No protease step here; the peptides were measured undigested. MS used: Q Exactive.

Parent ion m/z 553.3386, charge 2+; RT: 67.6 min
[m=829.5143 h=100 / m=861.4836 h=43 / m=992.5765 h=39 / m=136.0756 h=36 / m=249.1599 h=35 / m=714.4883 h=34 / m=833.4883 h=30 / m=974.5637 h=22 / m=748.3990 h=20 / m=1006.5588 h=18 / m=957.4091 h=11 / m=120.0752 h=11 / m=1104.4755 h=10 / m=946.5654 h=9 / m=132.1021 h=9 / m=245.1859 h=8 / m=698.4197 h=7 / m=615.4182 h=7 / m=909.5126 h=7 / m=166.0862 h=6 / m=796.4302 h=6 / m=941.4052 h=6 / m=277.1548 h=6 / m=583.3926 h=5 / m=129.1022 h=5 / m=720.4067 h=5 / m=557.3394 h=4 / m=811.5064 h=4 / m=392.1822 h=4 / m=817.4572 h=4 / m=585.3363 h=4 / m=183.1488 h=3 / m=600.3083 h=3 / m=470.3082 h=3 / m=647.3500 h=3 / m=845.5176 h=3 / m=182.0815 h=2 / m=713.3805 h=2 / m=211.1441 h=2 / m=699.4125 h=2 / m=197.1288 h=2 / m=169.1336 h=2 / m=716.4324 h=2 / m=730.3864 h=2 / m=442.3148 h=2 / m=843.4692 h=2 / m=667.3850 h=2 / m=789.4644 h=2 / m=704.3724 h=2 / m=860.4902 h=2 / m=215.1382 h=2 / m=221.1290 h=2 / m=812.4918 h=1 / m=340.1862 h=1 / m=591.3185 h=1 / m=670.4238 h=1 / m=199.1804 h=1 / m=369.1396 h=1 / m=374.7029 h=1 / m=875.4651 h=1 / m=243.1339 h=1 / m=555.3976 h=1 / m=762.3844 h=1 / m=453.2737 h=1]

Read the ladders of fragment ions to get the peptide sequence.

Since the precursor at m/z 553.3386 has charge 2+, its neutral mass is 1104.663 Da.

y series (read from the C-terminus; start 19.018, water plus a proton):
y1 132.1021: +113.0843 = L/I
y2 245.1859: +113.0838 = L/I
y(n) 615.4182: +370.2323 = a gap, not read here
y(n) 714.4883: +99.0701 = V
y(n) 829.5143: +115.0260 = D
y(n) 992.5765: +163.0622 = Y
Intact peptide (MH+) less the final y ion: 113.09 = L/I

Reading the b ions from the N-terminus, with a proton (1.007) as the start:
b2 277.1548: +276.1475 = maybe L/I + Y; order not shown
b3 392.1822: +115.0274 = D
b5 647.3500: +255.1678 = maybe R + V; order not shown
b6 748.3990: +101.0490 = T
b7 861.4836: +113.0846 = L/I
b8 974.5637: +113.0801 = L/I
Delta (MH+ - H2O - last b): 113.10 = L/I

Joining the ladders at b 647.3500 and y 615.4182: 156.09 = R

Match = LYDVRTILL, mass (calc.) = 1104.654 Da. The mass differences alone cannot distinguish L from I.

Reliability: 99%
Labelled peaks:
- y1, 132.1021
- y2, 245.1859
- y5, 615.4182
- y6, 714.4883
- y7, 829.5143
- y8, 992.5765
- b2, 277.1548
- b3, 392.1822
- b5, 647.3500
- b6, 748.3990
- b6^2, 374.7029
- b7, 861.4836
- b8, 974.5637
- y7-18, 811.5064
- y7-17, 812.4918
- b6-18, 730.3864
- b7-18, 843.4692
- a2, 249.1599
- a6, 720.4067
- a7, 833.4883
- internal TI-18, 197.1288
- internal TI, 215.1382
- internal VRTI, 470.3082
- imm(Y), 136.0756